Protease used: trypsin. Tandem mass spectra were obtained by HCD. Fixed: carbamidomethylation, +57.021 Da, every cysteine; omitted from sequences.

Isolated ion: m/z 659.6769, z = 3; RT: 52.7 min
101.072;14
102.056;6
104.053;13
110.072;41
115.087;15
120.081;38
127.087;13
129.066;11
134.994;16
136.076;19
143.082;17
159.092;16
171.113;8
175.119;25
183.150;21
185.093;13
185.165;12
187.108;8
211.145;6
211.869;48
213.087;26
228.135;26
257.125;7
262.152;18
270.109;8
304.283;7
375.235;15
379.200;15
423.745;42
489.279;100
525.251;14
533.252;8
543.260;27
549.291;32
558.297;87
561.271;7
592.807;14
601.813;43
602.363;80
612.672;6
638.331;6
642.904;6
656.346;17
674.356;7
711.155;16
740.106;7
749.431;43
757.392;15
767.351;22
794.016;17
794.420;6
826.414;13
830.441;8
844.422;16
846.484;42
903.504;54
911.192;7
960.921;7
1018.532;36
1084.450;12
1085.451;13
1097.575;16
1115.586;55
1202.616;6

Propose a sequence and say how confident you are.
LGTASMLTSPDGPFINLSR
Posterior probability: 99%

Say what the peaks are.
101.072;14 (?)
102.056;6 (?)
104.053;13 (immonium M)
110.072;41 (?)
115.087;15 (?)
120.081;38 (immonium F)
127.087;13 (?)
129.066;11 (?)
134.994;16 (?)
136.076;19 (?)
143.082;17 (?)
159.092;16 (?)
171.113;8 (b2)
175.119;25 (y1)
183.150;21 (?)
185.093;13 (SP internal)
185.165;12 (?)
187.108;8 (?)
211.145;6 (?)
211.869;48 (?)
213.087;26 (PD internal)
228.135;26 (IN internal)
257.125;7 (?)
262.152;18 (y2)
270.109;8 (PDG internal)
304.283;7 (?)
375.235;15 (y3)
379.200;15 (?)
423.745;42 (y7++)
489.279;100 (y4)
525.251;14 (?)
533.252;8 (?)
543.260;27 (b6-H2O)
549.291;32 (y10-H2O++)
558.297;87 (y10++)
561.271;7 (b6)
592.807;14 (y11-H2O++)
601.813;43 (y11++)
602.363;80 (y5)
612.672;6 (?)
638.331;6 (?)
642.904;6 (?)
656.346;17 (b7-H2O)
674.356;7 (b7)
711.155;16 (?)
740.106;7 (?)
749.431;43 (y6)
757.392;15 (b8-H2O)
767.351;22 (?)
794.016;17 (?)
794.420;6 (?)
826.414;13 (?)
830.441;8 (?)
844.422;16 (b9-H2O)
846.484;42 (y7)
903.504;54 (y8)
911.192;7 (?)
960.921;7 (?)
1018.532;36 (y9)
1084.450;12 (?)
1085.451;13 (?)
1097.575;16 (y10-H2O)
1115.586;55 (y10)
1202.616;6 (y11)

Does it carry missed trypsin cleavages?
None.

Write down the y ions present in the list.
y1, y2, y3, y4, y5, y6, y7, y8, y9, y10 and y11.